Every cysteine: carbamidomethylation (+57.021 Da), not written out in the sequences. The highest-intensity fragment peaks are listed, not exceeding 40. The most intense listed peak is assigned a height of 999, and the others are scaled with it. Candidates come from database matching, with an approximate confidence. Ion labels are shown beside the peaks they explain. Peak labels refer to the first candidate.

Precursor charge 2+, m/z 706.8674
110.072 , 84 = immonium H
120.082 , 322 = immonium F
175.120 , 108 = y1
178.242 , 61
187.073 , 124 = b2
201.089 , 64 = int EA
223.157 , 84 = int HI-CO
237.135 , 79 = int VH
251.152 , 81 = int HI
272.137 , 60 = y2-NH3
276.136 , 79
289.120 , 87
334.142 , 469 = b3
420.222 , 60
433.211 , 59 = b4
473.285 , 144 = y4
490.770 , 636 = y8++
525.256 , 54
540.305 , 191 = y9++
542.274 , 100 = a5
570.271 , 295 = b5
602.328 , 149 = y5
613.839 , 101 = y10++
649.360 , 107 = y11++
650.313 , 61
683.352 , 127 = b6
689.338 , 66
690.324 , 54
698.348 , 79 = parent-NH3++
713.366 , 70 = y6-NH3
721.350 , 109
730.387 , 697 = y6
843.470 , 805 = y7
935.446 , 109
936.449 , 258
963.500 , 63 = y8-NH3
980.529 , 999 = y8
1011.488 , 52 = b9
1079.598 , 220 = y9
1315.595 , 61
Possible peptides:
#1 DAFVHIQEALNR 99%
Elemental formula: C62H97N19O19 | Backbone bonds with an ion: 10 of 11 | Protein match: Glycogenin-1 (gyg-1, H2KYQ5) | Location: 414-425 | Observed mass: 1411.720 Da | Residues whose order the peaks leave open: L10-N11

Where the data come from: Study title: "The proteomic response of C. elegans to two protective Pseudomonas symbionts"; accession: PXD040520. The specimen is from Caenorhabditis elegans. Sample conditions: material: whole body; genotype: wild type; treatment: Pseudomonas lurida MYb11; time: 12 h post L4 (young adult); medium: peptone-free medium plates. Enzyme used for proteolysis: trypsin. Mass spectrometer Orbitrap Fusion Lumos, fragmentation HCD.